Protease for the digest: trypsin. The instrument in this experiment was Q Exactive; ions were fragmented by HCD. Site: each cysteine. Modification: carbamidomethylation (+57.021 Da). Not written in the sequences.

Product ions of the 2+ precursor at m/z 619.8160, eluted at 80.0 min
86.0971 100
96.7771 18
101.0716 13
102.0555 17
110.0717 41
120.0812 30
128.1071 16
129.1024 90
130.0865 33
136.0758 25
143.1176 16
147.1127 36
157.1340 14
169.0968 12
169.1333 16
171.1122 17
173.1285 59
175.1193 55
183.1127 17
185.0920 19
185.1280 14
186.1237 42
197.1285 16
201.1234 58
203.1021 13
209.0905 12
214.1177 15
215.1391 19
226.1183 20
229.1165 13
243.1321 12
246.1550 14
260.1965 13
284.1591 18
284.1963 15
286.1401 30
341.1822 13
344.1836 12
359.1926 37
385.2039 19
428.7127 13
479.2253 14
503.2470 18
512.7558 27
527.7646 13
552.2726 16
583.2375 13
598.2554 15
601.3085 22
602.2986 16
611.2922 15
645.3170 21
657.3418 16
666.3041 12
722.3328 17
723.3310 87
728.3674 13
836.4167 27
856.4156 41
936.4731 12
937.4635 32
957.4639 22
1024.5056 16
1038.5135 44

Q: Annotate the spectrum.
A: [(86.0971, "imm(L/I)"), (129.1024, "y(1)-H2O"), (130.0865, "y(1)-NH3"), (136.0758, "imm(Y)"), (143.1176, "int(IG-CO)"), (147.1127, "y(1)"), (171.1122, "int(IG)"), (173.1285, "a(2)"), (183.1127, "b(2)-H2O"), (185.0920, "int(SP)"), (197.1285, "int(TI-H2O)"), (201.1234, "b(2)"), (203.1021, "int(TT)"), (215.1391, "int(TI)"), (284.1591, "b(3)-H2O"), (341.1822, "y(3)-H2O"), (359.1926, "y(3)"), (385.2039, "b(4)-H2O"), (503.2470, "y(5)"), (666.3041, "y(6)"), (723.3310, "y(7)"), (836.4167, "y(8)"), (937.4635, "y(9)"), (1038.5135, "y(10)")]

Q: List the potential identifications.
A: VTTTIGYGSPN(deam)K
Confidence: 0.98
Alternative assignments: none close

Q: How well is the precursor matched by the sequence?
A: The calculated value is m/z 619.8168, and the resulting error is -1.3 ppm.

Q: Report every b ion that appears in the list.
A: b2.

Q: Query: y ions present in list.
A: y1, y3, y5, y6, y7, y8, y9 and y10.